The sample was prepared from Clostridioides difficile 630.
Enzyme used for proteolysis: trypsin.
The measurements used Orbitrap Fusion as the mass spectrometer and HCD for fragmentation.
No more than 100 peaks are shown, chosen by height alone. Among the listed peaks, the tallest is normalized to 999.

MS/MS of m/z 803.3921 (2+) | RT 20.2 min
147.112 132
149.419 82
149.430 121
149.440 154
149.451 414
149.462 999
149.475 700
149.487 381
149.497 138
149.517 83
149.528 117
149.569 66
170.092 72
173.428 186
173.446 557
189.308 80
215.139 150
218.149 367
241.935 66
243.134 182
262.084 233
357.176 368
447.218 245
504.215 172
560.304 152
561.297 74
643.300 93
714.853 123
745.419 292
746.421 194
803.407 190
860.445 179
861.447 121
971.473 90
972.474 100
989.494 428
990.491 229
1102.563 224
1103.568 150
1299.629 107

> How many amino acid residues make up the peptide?
Residue count: 14.

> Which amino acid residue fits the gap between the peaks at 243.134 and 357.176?
Observed 114.042, residue mass 114.043, matched to asparagine (N).

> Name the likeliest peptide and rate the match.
{"IENM(+15.99)IEN(+0.98)GKINDAK": "98%"}

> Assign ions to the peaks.
m/z 147.112: y1
m/z 215.139: a2
m/z 218.149: y2
m/z 243.134: b2
m/z 357.176: b3
m/z 447.218: y4
m/z 504.215: b4
m/z 560.304: y5
m/z 745.419: y7
m/z 746.421: y7 M+1
m/z 860.445: y8
m/z 861.447: y8 M+1
m/z 971.473: y9-H2O
m/z 972.474: y9-H2O M+1
m/z 989.494: y9
m/z 990.491: y9 M+1
m/z 1102.563: y10
m/z 1103.568: y10 M+1

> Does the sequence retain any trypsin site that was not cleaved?
Missed sites: 1, after K9.

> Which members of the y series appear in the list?
y1, y2, y4, y5, y7, y8, y9 and y10.